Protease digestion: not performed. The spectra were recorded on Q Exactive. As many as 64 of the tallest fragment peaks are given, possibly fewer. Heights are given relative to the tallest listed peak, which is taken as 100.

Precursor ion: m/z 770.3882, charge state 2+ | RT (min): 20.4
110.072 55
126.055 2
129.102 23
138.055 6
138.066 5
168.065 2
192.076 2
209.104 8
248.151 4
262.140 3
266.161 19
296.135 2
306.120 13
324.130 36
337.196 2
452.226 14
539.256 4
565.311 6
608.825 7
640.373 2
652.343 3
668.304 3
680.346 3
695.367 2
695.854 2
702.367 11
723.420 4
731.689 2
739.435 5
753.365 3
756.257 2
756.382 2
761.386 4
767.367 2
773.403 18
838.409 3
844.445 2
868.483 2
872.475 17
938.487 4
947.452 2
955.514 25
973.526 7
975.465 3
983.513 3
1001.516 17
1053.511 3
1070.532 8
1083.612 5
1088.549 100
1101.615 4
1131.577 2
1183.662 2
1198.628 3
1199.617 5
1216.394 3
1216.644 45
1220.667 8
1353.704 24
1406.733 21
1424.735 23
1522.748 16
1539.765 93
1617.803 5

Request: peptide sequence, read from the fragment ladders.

The precursor has m/z 770.3882 and charge 2+, which gives a neutral mass of 1538.762 Da.

The y-ion series, read from the C-terminus, with a start of 19.018 (water plus a proton):
y2 262.140: +243.122 = possibly D + K, or R + S (order not shown)
y4 565.311: +303.171 = possibly F + R (order not shown)
y5 702.367: +137.056 = H
y6 773.403: +71.036 = A
y7 872.475: +99.072 = V
y8 1001.516: +129.041 = E
y9 1088.549: +87.033 = S
y10 1216.644: +128.095 = K
y11 1353.704: +137.060 = H
y12 1424.735: +71.031 = A
From the last y ion to the whole peptide (MH+): 115.03 = D

For the b series, read from the N-terminus and start from a proton (1.007):
b 324.130: +323.123 = possibly H + W (order not shown)
b 452.226: +128.096 = K
b 539.256: +87.030 = S
b 668.304: +129.048 = E
b 767.367: +99.063 = V
b 838.409: +71.042 = A
b 975.465: +137.056 = H
b 1131.577: +156.112 = R
b 1406.733: +275.156 = possibly F + K (order not shown)
Gap from the last b ion to MH+ - H2O: 115.03 = D

b 1131.577 plus y 262.140 differs from the neutral mass plus two protons by 147.06 = F
b 1406.733 plus y 262.140 differs from the neutral mass plus two protons by 128.10 = K

The peptide assignment is DAHKSEVAHRFKD, for which the calculated mass is 1538.759 Da.

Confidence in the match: secure, 99%
Marked peaks:
1088.549,y9
1539.765,prec
110.072,imm H
1216.644,y10
324.130,b3
1353.704,y11
1424.735,y12
1406.733,b12
266.161,int HK
773.403,y6
872.475,y7
1001.516,y8
452.226,b4
306.120,b3-H2O
702.367,y5
209.104,int AH
1070.532,y9-H2O
608.825,y10 2+
565.311,y4
1199.617,y10-NH3
761.386,prec-H2O 2+
539.256,b5
1198.628,y10-H2O
983.513,y8-H2O
668.304,b6
975.465,b9
838.409,b8
262.140,y2
767.367,b7
337.196,int AHK
756.382,y6-NH3
296.135,a3
1131.577,b10